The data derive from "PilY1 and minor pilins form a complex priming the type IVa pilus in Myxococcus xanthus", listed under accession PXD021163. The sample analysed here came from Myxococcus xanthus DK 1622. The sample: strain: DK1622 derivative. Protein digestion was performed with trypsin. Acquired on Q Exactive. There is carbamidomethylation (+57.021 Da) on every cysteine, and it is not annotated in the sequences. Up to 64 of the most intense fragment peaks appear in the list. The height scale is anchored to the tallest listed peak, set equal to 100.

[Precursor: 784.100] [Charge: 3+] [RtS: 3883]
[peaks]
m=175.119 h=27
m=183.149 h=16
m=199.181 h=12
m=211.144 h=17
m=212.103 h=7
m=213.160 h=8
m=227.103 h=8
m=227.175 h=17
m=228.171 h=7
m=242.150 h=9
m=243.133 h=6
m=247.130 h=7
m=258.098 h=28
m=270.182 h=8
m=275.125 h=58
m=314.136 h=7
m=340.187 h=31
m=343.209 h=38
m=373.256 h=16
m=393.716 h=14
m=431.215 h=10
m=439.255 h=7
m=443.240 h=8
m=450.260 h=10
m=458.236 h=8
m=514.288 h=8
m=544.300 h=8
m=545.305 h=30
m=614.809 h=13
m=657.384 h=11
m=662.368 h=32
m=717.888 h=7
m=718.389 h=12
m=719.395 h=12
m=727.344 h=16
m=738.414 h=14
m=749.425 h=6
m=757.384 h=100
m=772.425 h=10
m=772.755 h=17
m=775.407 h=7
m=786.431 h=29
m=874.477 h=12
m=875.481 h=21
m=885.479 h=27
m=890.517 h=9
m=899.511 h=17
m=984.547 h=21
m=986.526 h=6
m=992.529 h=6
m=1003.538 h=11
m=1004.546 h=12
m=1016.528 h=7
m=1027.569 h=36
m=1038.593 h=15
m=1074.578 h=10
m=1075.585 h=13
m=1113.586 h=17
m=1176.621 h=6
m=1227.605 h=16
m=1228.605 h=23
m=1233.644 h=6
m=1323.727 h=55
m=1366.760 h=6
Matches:
1) HHGVLLELQPLEVKPDGDVVR (99%)
Molecular formula: C105H172N30O31
Monoisotopic mass: 2349.2805 Da
Share of listed intensity explained: 69%
Cleavages seen: 15 of 20
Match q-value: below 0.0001
Source protein: Uncharacterized protein (MXAN_2526, Q1D9C8)
Species: Myxococcus xanthus
Precursor neutral mass: 2349.278 Da
Ion assignments: 175.119: y1, 183.149: PL-CO internal, 199.181: LL-CO internal, 211.144: PL internal, 213.160: VL internal, 227.175: LL internal, 228.171: VK internal, 242.150: LQ internal, 243.133: LE internal, 247.130: a2, 270.182: GVL internal, 275.125: b2, 314.136: b3-H2O, 340.187: PLE internal, 373.256: y3, 393.716: b7 2+, 431.215: b4, 439.255: PLEV internal, 443.240: y8 2+, 450.260: b8 2+, 514.288: b9 2+, 544.300: b5, 545.305: y5, 657.384: b6, 662.368: y12 2+, 717.888: y13-NH3 2+, 718.389: y13-NH3 2+ 13C, 738.414: y20 3+, 757.384: y7, 786.431: b7, 885.479: y8, 899.511: b8, 984.547: y9, 1027.569: b9, 1038.593: y19 2+, 1113.586: y10, 1323.727: y12, 1366.760: b12